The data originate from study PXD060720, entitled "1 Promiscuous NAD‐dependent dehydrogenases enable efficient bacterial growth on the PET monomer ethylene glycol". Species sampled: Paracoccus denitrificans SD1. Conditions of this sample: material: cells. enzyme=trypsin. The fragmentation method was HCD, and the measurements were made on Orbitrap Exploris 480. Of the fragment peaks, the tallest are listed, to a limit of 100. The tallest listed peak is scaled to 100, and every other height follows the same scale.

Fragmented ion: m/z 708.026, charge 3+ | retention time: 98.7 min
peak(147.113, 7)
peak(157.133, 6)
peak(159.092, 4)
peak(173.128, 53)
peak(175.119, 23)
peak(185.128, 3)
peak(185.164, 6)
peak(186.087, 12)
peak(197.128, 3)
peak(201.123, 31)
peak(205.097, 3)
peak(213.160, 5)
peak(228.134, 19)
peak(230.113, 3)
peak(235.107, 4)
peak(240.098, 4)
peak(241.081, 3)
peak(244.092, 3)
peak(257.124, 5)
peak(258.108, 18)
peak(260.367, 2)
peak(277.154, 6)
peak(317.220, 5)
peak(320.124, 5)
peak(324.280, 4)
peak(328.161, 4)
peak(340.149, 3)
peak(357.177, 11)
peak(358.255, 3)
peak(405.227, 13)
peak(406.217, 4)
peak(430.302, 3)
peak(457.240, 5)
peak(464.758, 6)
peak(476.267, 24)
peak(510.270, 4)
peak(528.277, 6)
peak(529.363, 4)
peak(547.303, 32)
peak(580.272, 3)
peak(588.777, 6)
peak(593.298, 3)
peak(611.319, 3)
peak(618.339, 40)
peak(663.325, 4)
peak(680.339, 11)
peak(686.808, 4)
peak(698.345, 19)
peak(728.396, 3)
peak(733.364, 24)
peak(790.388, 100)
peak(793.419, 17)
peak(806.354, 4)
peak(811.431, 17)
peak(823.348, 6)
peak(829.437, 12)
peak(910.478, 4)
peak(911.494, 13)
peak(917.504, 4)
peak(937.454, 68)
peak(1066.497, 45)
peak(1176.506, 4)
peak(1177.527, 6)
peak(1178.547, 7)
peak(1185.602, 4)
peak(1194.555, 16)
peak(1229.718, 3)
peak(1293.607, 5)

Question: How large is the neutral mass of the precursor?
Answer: 2121.056 Da = 3 × (m/z − 1.00728).

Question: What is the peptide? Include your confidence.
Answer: TVAGQASTIVQEFGDAAAMVR
Certainty: near certain, 99%

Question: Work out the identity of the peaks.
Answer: 175.119: y1; 405.227: y3; 476.267: y4; 547.303: y5; 618.339: y6; 733.364: y7; 790.388: y8; 937.454: y9; 1066.497: y10; 1194.555: y11; 201.123: b2; 457.240: b5; 528.277: b6; 829.437: b9; 1185.602: b12; 1177.527: y11-NH3; 588.777: y11-H2O^2; 510.270: b6-H2O; 698.345: b8-H2O; 811.431: b9-H2O; 173.128: a2; 185.164: internal IV-CO; 186.087: internal GQ; 205.097: internal FG; 213.160: internal IV; 228.134: internal VQ; 230.113: internal QE-CO; 240.098: internal QE-H2O; 244.092: internal GDA; 257.124: internal AGQ; 258.108: internal QE; 320.124: internal FGD; 328.161: internal AGQA; 357.177: internal VQE

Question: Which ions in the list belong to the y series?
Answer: y1, y3, y4, y5, y6, y7, y8, y9, y10 and y11.

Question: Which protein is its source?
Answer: Uncharacterized protein (Pden_0888, A1B0F5), residues 188 to 208.

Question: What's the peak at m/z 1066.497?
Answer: m/z 1066.497 is due to y10, that is, the last 10 residues (EFGDAAAMVR), charge 1+.

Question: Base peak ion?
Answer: m/z 790.388, ion y8, the last 8 residues (GDAAAMVR), charge 1+.